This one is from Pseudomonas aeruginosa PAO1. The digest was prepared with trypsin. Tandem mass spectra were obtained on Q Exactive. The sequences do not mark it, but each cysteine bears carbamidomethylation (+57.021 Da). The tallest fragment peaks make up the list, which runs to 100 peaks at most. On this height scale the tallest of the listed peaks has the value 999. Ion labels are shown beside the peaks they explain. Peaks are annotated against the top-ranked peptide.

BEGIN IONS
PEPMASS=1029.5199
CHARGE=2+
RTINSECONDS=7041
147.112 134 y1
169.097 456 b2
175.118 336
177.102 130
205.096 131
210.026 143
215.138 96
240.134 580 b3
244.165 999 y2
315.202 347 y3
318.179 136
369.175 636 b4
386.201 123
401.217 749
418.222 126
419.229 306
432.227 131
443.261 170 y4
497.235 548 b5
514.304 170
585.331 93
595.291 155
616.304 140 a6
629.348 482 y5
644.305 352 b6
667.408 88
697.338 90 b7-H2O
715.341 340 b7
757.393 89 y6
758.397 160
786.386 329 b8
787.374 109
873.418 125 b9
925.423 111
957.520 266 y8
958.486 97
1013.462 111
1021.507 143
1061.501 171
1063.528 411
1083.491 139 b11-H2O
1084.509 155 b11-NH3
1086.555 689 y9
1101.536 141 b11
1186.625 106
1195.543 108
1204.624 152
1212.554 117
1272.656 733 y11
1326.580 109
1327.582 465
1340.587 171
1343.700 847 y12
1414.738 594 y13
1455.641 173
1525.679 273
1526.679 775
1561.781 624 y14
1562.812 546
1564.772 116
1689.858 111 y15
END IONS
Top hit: PAAEQFAASVESLQWQAPK (prob. 99%)
Modifications: none
Theoretical neutral mass: 2057.0218 Da
Bond coverage: 16 of 18
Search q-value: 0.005
Observed mass: 2057.025 Da
Residues the ladder does not order: P1-A2, S12-L13